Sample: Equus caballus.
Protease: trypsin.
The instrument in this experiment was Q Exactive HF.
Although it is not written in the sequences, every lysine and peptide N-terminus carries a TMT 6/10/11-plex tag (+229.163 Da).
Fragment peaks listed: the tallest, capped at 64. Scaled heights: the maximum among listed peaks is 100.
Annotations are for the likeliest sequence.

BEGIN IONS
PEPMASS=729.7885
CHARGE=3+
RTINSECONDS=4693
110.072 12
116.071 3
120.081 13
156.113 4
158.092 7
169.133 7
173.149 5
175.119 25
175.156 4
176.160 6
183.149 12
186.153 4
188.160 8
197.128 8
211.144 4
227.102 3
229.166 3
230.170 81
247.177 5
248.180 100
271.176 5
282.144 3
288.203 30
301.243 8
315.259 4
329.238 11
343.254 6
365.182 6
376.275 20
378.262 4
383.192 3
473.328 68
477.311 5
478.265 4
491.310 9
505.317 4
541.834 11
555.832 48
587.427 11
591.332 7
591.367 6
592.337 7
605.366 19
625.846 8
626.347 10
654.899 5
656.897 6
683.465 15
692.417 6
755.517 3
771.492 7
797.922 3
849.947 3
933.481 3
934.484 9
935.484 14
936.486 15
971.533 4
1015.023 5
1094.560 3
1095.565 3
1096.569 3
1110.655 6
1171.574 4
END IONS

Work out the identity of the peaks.
intact tag (230.170), y1 (376.275), b3^2 (378.262), y2 (473.328), b5^2 (491.310), b6^2 (555.832), b1 (587.427), b7^2 (605.366), b8^2 (654.899), y4 (683.465), b3 (755.517), b6 (1110.655)

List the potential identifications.
KPAPEEVVPVPIPK 99%

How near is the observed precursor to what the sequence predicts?
Error -9.6 ppm vs. calculated m/z 729.7955.

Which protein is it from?
Titin (TTN, A0A5F5PKC5), residues 9149 to 9162.

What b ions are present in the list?
b1, b3, b5, b6, b7 and b8.